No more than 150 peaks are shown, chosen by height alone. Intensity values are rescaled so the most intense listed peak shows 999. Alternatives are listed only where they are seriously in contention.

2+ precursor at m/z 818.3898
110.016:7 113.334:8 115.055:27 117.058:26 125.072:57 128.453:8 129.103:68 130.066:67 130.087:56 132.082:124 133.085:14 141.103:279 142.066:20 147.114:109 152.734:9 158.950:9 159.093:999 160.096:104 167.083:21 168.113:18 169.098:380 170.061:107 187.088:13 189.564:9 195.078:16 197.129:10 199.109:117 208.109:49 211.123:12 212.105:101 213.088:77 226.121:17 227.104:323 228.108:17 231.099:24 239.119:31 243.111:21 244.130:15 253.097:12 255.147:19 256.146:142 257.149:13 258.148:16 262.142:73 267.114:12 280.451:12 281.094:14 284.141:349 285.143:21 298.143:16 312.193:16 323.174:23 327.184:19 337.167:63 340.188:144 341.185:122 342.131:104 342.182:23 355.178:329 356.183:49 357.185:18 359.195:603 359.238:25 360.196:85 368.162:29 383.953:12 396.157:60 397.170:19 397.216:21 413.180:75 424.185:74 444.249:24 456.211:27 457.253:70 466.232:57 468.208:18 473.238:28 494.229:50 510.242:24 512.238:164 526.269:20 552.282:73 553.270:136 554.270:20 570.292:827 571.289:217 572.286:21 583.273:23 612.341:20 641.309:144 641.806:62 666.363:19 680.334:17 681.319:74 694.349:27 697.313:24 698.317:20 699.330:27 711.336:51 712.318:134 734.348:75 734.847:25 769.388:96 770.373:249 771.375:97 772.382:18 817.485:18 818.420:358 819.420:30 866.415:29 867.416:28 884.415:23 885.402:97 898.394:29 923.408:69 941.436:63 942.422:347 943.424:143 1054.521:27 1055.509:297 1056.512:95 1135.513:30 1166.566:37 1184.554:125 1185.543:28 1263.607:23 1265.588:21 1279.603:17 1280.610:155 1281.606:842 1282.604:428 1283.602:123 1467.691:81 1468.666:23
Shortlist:
1) APWPELGDAQ[+0.9840]PNPDK (confident, 99%)
Modified residues: deamidation on Q10; Formula: C73H106N18O25; Calculated mass: 1634.7577 Da; Error: +4.5 ppm; Matched intensity: 76%; Bond coverage: 13 of 14; Residues the ladder does not order: A1-P2
Identified fragments: 129.10 y1-H2O | 130.09 y1-NH3 | 141.10 a2 | 147.11 y1 | 159.09 imm. W | 160.10 imm. W 13C | 169.10 b2 | 199.11 internal PE-CO | 212.11 internal PN | 213.09 internal PD | 227.10 internal PE | 228.11 internal PE 13C | 244.13 y2-H2O | 256.15 internal PW-CO | 257.15 internal PW-CO 13C | 262.14 y2 | 284.14 internal PW | 285.14 internal PW 13C | 298.14 internal AQ[+0.9840]P | 327.18 a3 | 337.17 b3-H2O | 340.19 internal PEL | 341.19 y3-H2O | 355.18 b3 | 356.18 b3 13C | 357.19 b3 13C2 | 359.20 y3 | 360.20 y3 13C | 424.19 internal PNPD | 456.21 y4-NH3 | 473.24 y4 | 510.24 internal PWPE | 512.24 internal PELGD | 526.27 internal WPEL | 552.28 y5-H2O | 553.27 y5-NH3 | 554.27 y5-NH3 13C | 570.29 y5 | 583.27 internal PELGDA | 641.31 y12++ | 641.81 y12++ 13C | 681.32 y6-H2O | 699.33 y6 | 734.35 y13++ | 734.85 y13++ 13C | 770.37 y7 | 771.38 y7 13C | 772.38 y7 13C2 | 866.42 b8 | 867.42 b8 13C | 885.40 y8 | 942.42 y9 | 943.42 y9 13C | 1055.51 y10 | 1056.51 y10 13C | 1184.55 y11 | 1281.61 y12 | 1282.60 y12 13C | 1283.60 y12 13C2 | 1467.69 y13

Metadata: Biological source: Homo sapiens. For digestion, trypsin was used. How were the ions fragmented? By HCD.